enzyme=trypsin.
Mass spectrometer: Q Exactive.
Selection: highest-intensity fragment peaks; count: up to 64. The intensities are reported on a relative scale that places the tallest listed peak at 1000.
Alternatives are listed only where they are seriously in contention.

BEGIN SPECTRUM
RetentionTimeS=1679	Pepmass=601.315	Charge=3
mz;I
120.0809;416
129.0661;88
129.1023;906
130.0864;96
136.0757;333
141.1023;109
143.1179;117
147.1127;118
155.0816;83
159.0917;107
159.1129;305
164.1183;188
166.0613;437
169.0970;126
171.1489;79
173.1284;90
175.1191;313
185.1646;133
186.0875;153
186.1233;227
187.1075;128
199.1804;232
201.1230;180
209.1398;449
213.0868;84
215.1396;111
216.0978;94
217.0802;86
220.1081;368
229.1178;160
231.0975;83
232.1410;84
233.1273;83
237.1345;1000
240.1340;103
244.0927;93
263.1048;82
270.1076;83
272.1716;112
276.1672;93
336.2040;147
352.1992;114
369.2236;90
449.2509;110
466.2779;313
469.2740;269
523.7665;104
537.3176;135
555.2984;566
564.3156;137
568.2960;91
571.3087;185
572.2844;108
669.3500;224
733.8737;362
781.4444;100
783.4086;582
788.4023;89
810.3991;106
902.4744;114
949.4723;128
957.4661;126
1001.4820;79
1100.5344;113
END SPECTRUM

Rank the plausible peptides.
{"VHVELDGDRMLAPPPR": "99%"}

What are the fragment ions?
175.1191: y1
209.1398: a2
233.1273: b4²⁺
237.1345: b2
272.1716: y2
336.2040: b3
352.1992: y3-NH3
369.2236: y3
449.2509: y4-NH3
466.2779: y4
469.2740: y8²⁺
537.3176: y5
555.2984: y10²⁺
568.2960: y15³⁺
669.3500: y12²⁺
733.8737: y13²⁺
781.4444: y7
783.4086: y14²⁺